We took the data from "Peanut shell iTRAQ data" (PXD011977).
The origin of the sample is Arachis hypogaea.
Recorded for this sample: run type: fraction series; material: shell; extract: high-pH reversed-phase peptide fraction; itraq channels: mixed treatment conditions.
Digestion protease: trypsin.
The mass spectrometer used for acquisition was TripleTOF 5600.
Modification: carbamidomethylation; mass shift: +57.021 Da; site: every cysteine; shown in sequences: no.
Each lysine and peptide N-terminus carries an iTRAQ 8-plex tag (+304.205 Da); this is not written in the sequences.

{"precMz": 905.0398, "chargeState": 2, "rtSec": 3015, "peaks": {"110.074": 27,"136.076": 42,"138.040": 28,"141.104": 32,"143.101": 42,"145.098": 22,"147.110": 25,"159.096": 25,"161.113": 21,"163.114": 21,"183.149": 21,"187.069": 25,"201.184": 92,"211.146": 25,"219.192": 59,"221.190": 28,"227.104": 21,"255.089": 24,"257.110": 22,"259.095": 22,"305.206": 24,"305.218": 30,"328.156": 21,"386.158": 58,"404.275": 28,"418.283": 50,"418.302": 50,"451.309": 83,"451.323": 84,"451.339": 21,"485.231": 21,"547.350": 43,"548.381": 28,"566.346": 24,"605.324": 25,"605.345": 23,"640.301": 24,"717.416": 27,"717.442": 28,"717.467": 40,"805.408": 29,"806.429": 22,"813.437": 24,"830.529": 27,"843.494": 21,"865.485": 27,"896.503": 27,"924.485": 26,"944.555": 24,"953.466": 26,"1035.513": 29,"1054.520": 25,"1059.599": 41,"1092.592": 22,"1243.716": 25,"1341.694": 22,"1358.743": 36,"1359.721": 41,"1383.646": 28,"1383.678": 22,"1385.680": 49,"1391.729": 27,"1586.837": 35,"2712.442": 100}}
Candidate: LEGLINDAIDK [about even] / LEGLINDALDK [about even]
Mass alone cannot separate the I and L versions.
Neutral mass: 1808.065 Da
Ion assignments (top candidate): 451.323 [y1+] | 418.302 [b1+] | 547.350 [b2+] | 1059.599 [b7+] | 1358.743 [b10+] | 717.442 [b4+] | 896.503 [precursor-NH3++] | 830.529 [b5+] | 865.485 [y5+] | 1243.716 [b9+] | 944.555 [b6+] | 566.346 [y2+] | 1341.694 [b10-NH3+]